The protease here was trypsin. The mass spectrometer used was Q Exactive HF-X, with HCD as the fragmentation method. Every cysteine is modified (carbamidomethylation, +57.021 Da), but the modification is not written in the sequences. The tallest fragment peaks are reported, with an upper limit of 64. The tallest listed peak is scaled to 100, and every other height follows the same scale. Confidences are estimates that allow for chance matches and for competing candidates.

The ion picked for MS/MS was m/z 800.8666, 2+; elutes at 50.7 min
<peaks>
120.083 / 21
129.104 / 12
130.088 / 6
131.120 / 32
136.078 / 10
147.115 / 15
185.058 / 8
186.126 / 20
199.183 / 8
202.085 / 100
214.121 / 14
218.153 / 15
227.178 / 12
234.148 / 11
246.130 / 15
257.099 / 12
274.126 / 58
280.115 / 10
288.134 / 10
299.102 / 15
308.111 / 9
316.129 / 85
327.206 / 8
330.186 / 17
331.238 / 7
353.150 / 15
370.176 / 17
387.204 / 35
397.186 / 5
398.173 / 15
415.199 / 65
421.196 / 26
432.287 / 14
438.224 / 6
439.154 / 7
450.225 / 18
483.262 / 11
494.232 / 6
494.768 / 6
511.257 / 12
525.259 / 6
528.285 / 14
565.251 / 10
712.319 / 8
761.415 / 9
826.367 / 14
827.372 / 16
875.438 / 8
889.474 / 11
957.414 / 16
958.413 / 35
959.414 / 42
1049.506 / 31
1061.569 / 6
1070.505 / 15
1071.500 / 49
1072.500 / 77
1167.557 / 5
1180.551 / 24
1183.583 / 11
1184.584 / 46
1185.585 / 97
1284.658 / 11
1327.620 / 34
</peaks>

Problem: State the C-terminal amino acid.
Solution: Residue: lysine (K).

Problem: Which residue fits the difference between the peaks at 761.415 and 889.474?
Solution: Taking the difference yields 128.059, in agreement with glutamine (Q), residue mass 128.059.

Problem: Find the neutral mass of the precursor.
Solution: (m/z − 1.00728) × 2 = 1599.719 Da.

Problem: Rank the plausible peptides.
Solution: LCFMCQDDVTLAK
Estimated confidence: high
Lower-ranked matches: -

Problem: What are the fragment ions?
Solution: imm(F) 120.083, y1-H2O 129.104, y1-NH3 130.088, y1 147.115, y2 218.153, a2 246.130, b2 274.126, y3 331.238, b3 421.196, y4 432.287, int. CFM 439.154, y9++ 525.259, y7 761.415, y8 889.474, y9 1049.506, y10 1180.551, y11 1327.620
Likely interfering peptide: SNNVIIMNFDSESK (2+), giving b2 202.085, y2 234.148, b3 316.129, b4 415.199, y4 450.225, b5 528.285, y5 565.251, y7 826.367, y8 957.414, y10 1183.583